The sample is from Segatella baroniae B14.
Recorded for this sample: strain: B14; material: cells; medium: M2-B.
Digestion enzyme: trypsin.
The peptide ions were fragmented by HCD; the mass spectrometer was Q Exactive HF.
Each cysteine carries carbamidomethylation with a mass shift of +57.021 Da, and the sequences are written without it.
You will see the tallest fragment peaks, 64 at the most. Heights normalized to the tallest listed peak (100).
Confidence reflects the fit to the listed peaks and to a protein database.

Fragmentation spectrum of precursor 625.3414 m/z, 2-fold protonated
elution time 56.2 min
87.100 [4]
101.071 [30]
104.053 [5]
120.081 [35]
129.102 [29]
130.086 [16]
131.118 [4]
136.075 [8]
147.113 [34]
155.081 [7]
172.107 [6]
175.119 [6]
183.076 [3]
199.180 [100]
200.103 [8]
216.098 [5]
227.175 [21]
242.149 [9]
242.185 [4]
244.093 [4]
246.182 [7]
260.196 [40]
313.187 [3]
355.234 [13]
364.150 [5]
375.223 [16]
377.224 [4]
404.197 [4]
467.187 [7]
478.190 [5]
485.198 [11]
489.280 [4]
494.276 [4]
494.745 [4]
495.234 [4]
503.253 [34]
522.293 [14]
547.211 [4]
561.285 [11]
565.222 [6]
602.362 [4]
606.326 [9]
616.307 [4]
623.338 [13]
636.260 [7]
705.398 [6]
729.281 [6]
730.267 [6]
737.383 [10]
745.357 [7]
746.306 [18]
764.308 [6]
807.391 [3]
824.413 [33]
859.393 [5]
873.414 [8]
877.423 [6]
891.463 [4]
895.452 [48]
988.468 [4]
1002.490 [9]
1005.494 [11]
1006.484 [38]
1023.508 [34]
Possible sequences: {"LIQASNTFDIK": "99%"}
Modified residues: none
Chemical formula: C56H92N14O18
Calculated monoisotopic mass: 1248.6714 Da
Explained intensity: 74%
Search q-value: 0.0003
Protein: Uncharacterized protein (PBR_0808, D8E0I3)
Location: 333-343
Species: Segatella baroniae
Neutral mass: 1248.668 Da
Order taken from the database: none
Ions assigned: {"147.113": "y1", "260.196": "y2", "375.223": "y3", "522.293": "y4", "623.338": "y5", "737.383": "y6", "824.413": "y7", "895.452": "y8", "1023.508": "y9", "227.175": "b2", "355.234": "b3", "129.102": "y1-H2O", "130.086": "y1-NH3", "242.185": "y2-H2O", "807.391": "y7-NH3", "404.197": "y7-NH3++", "1005.494": "y9-H2O", "1006.484": "y9-NH3", "503.253": "y9-H2O++", "199.180": "a2", "172.107": "QA-CO internal", "200.103": "QA internal", "216.098": "NT internal", "242.149": "IQ internal", "313.187": "IQA internal", "364.150": "TFD internal", "478.190": "NTFD internal", "101.071": "Q immonium", "120.081": "F immonium"}